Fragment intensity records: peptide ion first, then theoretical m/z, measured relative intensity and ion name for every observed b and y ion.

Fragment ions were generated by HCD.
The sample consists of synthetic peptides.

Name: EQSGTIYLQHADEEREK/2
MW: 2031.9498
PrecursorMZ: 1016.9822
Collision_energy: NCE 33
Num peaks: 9
258.108 39 b2
561.299 25 y4
690.342 66 y5
805.369 34 y6
876.406 61 y7
1013.465 100 y8
1141.523 73 y9
1254.607 55 y10
1417.671 64 y11

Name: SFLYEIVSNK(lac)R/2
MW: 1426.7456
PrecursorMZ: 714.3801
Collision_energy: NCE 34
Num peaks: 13
175.119 25 y1
235.108 100 b2
348.192 41 b3
375.235 8 y2
489.278 15 y3
511.255 4 b4
576.310 74 y4
640.298 8 b5
675.378 90 y5
788.462 81 y6
917.505 97 y7
1080.568 92 y8
1193.652 27 y9

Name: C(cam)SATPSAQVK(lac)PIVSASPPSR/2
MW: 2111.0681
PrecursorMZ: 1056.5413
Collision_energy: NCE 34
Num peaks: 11
175.119 11 y1
456.257 23 y4
701.358 25 y7
800.426 8 y8
846.968 7 y16 2+
1010.563 100 y10
1210.679 38 y11
1309.747 27 y12
1437.806 11 y13
1508.843 10 y14
1692.928 34 y16